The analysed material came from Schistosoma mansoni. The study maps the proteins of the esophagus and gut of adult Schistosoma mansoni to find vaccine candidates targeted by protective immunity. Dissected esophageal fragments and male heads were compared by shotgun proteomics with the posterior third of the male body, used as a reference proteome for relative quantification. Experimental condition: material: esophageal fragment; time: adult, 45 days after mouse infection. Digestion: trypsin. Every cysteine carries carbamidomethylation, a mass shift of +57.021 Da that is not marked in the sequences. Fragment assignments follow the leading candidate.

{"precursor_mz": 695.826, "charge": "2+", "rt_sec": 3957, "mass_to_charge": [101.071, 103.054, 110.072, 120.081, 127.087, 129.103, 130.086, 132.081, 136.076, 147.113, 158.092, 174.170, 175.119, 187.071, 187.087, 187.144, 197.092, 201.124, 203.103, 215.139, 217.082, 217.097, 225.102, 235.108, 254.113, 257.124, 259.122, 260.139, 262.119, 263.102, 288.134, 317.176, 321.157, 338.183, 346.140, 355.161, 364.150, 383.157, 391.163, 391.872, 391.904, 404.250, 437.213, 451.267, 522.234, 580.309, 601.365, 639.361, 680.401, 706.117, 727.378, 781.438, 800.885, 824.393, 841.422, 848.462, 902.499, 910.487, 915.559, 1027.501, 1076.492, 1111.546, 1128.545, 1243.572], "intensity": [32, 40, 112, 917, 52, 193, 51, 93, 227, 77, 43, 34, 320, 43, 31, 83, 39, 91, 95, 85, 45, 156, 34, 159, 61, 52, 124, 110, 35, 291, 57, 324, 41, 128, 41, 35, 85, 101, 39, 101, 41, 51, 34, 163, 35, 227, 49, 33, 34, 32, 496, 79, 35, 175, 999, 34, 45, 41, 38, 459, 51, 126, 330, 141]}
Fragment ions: y1 = 175.12; y2 = 338.18; y3 = 451.27; y4 = 580.31; y5 = 727.38; y6 = 841.42; y7 = 1027.50; y8 = 1128.55; y9 = 1243.57; b2 = 263.10; b3 = 364.15; y1-NH3 = 158.09; y2-NH3 = 321.16; y6-NH3 = 824.39; b3-H2O = 346.14; a2 = 235.11; internal DT = 217.08; internal TW-CO = 260.14; internal NF = 262.12; internal TW = 288.13; internal NFE = 391.16; imm(F) = 120.08; imm(Y) = 136.08
Assignment: FDTWNFELYR 0.99
Mods: none | Formula: C67H87N15O18 | Calculated monoisotopic mass: 1389.6354 Da | Matched intensity: 66% | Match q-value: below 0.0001 | Neutral mass: 1389.637 Da | Order not shown by the fragments: none